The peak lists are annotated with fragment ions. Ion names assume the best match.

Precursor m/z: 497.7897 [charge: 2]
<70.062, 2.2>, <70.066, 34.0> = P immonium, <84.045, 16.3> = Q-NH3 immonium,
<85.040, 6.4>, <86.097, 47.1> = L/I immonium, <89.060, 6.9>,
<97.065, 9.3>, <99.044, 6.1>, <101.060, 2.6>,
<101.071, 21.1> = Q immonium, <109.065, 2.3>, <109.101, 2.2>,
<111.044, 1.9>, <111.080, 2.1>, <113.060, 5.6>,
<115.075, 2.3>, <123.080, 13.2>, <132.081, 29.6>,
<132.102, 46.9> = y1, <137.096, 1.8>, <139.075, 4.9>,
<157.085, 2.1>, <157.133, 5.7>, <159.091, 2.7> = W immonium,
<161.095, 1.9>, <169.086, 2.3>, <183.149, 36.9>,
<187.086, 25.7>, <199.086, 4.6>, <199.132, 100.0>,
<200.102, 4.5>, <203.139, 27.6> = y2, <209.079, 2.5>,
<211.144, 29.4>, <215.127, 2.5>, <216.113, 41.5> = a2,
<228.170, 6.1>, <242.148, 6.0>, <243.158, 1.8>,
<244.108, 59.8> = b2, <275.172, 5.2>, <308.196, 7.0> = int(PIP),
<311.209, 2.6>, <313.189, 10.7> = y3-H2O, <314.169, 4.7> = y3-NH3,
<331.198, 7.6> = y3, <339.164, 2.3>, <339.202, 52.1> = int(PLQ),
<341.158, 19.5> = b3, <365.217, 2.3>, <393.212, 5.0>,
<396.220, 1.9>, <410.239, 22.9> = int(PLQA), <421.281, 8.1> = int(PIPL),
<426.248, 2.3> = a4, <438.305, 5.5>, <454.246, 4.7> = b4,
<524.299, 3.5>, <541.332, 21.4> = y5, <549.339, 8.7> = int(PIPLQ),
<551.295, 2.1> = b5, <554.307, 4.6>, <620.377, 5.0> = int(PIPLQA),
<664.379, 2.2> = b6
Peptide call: GWPIPLQAL
Confidence: very strong
PTMs: none | Calculated monoisotopic mass: 993.5648 Da | Precursor mass error: +0.1 ppm | Matched intensity: 57% | Cleavages seen: 7 of 8 | Source protein: Ankyrin repeat and SAM domain-containing protein 3 (Anks3, Q9CZK6) | Cleavage: one end was not made by the enzyme | Order not shown by the fragments: G1-W2

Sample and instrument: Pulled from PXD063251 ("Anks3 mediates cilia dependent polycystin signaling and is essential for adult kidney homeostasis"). In terms of species, the sample is from Mus musculus. Sample conditions: strain: Pkd1 flox/flox; Pax8rtTA; TetOCre; material: primary kidney cell culture; extract: anti-Anks3 immunoprecipitate, 75 kDa gel band. Proteolysis: trypsin. The mass spectrometer was Q Exactive Plus.